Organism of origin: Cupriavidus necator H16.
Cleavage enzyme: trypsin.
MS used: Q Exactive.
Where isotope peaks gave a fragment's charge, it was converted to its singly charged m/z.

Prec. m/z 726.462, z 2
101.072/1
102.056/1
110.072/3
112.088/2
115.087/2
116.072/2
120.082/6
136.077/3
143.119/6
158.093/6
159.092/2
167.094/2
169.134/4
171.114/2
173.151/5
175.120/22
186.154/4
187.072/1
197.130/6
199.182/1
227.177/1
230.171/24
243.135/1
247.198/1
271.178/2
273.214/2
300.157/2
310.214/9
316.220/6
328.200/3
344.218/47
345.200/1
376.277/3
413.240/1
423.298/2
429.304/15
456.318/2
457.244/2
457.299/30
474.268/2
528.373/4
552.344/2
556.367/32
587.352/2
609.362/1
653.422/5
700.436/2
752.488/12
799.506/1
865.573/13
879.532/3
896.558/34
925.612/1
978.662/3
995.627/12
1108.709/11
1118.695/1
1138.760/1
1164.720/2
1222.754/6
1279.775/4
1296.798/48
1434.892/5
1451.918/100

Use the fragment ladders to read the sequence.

From precursor m/z 726.462 and charge 2+, the neutral mass comes to 1450.909 Da.

y ions in order from the C-terminus, measured from water plus a proton (19.018):
y1 175.120: +156.102 = R
y 474.268: +299.148 = perhaps L/I + W (order unknown)
y 587.352: +113.084 = L/I
y 700.436: +113.084 = L/I
y 799.506: +99.070 = V
y 896.558: +97.052 = P
y 995.627: +99.069 = V
y 1108.709: +113.082 = L/I
Beyond the last y ion, up to the whole peptide (MH+): 343.21 = N with the terminal +229.16

b series (read from the N-terminus; start 1.007, a proton):
b1 344.218: +343.211 = N with the terminal +229.16
b2 457.299: +113.081 = L/I
b3 556.367: +99.068 = V
b4 653.422: +97.055 = P
b5 752.488: +99.066 = V
b6 865.573: +113.085 = L/I
b7 978.662: +113.089 = L/I
b9 1164.720: +186.058 = perhaps A + D, or E + G (order unknown)
Gap between the last b ion and the whole peptide (MH+, less water): 269.19 = perhaps L/I + R (order unknown)

The complement of y 175.120 lies 113.08 from b 1164.720: L/I

Reading, N- to C-terminus: (tmt)-NLVPVLL<gap 186.058>LR (unresolved stretches are given as masses). Leu and Ile weigh the same, so both are written L.

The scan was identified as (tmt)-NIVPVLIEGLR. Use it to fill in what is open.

186.058 Da is EG, whose residues add up to 186.064.
Peptide mass: 1450.907 Da (calculated).

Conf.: 0.99
Peaks accounted for: 175.120 y1 +R, 474.268 y4 +EGL, 587.352 y5 +I, 700.436 y6 +L, 799.506 y7 +V, 896.558 y8 +P, 995.627 y9 +V, 1108.709 y10 +I, 344.218 b1 +(tmt)-N, 457.299 b2 +I, 556.367 b3 +V, 653.422 b4 +P, 752.488 b5 +V, 865.573 b6 +L, 978.662 b7 +I, 1164.720 b9 +EG, 158.093 y1-NH3, 271.178 y2-NH3, 328.200 y3-NH3, 457.244 y4-NH3, 879.532 y8-NH3, 316.220 a1, 429.304 a2, 528.373 a3, 1451.918 precursor, 143.119 int(GL-CO), 169.134 int(VP-CO), 171.114 int(GL), 187.072 int(EG), 197.130 int(VP), 199.182 int(LI-CO), 227.177 int(LI), 243.135 int(IE), 300.157 int(IEG), 310.214 int(IVP), 413.240 int(LIEG), 423.298 int(PVLI), 552.344 int(PVLIE), 609.362 int(PVLIEG), 102.056 imm. E, 112.088 imm. R-NH3, 230.171 tag ion